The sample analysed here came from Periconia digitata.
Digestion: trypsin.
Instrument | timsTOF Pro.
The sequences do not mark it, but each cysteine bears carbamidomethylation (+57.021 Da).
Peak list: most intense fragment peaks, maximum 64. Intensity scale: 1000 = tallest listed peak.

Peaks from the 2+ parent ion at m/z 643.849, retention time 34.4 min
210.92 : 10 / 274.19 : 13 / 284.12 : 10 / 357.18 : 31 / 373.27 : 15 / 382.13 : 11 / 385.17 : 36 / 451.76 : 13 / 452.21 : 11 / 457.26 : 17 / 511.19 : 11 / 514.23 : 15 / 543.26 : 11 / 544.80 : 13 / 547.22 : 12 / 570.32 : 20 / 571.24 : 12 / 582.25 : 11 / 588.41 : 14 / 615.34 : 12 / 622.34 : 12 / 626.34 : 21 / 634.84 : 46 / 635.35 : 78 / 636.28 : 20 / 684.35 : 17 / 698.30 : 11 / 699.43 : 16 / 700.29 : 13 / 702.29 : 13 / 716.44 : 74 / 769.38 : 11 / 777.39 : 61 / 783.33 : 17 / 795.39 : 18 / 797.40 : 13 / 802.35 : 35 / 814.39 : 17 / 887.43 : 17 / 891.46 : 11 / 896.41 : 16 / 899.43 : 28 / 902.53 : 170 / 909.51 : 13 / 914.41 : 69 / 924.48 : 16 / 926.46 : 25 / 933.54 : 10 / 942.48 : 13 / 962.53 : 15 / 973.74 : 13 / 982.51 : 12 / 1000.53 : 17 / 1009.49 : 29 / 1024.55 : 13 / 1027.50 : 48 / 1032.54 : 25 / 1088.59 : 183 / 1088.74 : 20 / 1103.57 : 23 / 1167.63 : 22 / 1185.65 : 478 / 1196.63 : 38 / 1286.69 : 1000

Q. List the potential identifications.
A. TPGEWETLLIK, high, 99%

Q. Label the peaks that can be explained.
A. 284.12 (PGE internal); 357.18 (a4); 373.27 (y3); 385.17 (b4); 451.76 (y7++); 457.26 (ETLL internal); 544.80 (y9++); 571.24 (b5); 634.84 (p-H2O++); 635.35 (p-NH3++); 699.43 (y6-NH3); 700.29 (b6); 716.44 (y6); 783.33 (b7-H2O); 896.41 (b8-H2O); 902.53 (y7); 914.41 (b8); 1009.49 (b9-H2O); 1027.50 (b9); 1088.59 (y9); 1167.63 (y10-H2O); 1185.65 (y10); 1286.69 (p)

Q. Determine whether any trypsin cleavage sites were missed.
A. Zero.

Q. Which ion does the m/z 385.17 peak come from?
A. m/z 385.17 is b4: the first 4 residues (TPGE), charge 1+.

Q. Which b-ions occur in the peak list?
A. b4, b5, b6, b8 and b9.